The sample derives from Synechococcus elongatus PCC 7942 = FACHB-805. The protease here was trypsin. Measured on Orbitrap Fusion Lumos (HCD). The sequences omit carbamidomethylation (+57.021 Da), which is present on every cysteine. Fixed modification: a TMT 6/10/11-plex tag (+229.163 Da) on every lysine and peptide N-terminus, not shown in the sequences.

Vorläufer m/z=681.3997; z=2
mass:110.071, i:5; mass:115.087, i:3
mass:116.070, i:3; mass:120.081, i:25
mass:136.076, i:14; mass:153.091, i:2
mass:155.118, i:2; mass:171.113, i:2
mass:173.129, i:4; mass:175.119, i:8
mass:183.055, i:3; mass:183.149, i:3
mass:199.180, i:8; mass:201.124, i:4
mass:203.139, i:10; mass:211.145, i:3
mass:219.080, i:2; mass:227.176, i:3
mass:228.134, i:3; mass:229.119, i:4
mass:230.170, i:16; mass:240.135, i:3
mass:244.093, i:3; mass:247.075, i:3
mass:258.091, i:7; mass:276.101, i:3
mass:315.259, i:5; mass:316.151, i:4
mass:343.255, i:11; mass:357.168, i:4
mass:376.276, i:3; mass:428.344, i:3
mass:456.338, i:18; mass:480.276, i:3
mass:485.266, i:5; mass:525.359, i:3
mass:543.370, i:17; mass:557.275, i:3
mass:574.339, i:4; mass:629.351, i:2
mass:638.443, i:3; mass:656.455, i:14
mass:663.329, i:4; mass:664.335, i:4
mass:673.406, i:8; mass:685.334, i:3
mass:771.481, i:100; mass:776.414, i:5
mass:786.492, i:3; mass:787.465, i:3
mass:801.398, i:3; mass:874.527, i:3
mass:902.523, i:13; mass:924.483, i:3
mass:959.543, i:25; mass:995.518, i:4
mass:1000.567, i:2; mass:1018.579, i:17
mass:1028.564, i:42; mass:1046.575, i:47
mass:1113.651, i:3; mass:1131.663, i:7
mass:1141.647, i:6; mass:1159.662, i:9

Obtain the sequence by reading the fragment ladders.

The precursor at m/z 681.3997, charge 2+, has a neutral mass of 1360.785 Da.

The b ions, taken from the N-terminus, build up from a proton (1.007):
b1 343.255: +342.248 = L/I with the terminal +229.16
b2 456.338: +113.083 = L/I
b3 543.370: +87.032 = S
b4 656.455: +113.085 = L/I
b5 771.481: +115.026 = D
b6 902.523: +131.042 = M
b7 959.543: +57.020 = G
b8 1046.575: +87.032 = S
b9 1159.662: +113.087 = L/I
What is left from the last b ion to MH+ less water: 184.12 = a gap, perhaps A + L/I

So far the sequence reads LLSLDMGSL[gap 184.12], with masses in place of the unread parts. L is written for L/I.

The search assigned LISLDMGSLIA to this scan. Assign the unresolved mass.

IA weighs 184.121, for the gap of 184.12.
The peptide's calculated mass is 1360.784 Da.

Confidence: almost certain
Labelled peaks: 203.139 is y2 | 343.255 is b1 | 456.338 is b2 | 543.370 is b3 | 656.455 is b4 | 771.481 is b5 | 902.523 is b6 | 959.543 is b7 | 1046.575 is b8 | 1159.662 is b9 | 525.359 is b3-H2O | 638.443 is b4-H2O | 1028.564 is b8-H2O | 1141.647 is b9-H2O | 315.259 is a1 | 428.344 is a2 | 874.527 is a6 | 1018.579 is a8 | 1131.663 is a9 | 173.129 is internal IS-CO | 199.180 is internal LI-CO | 201.124 is internal IS | 219.080 is internal DM-CO | 227.176 is internal LI | 229.119 is internal LD | 247.075 is internal DM | 258.091 is internal MGS-H2O | 276.101 is internal MGS | 316.151 is internal SLD | 230.170 is intact tag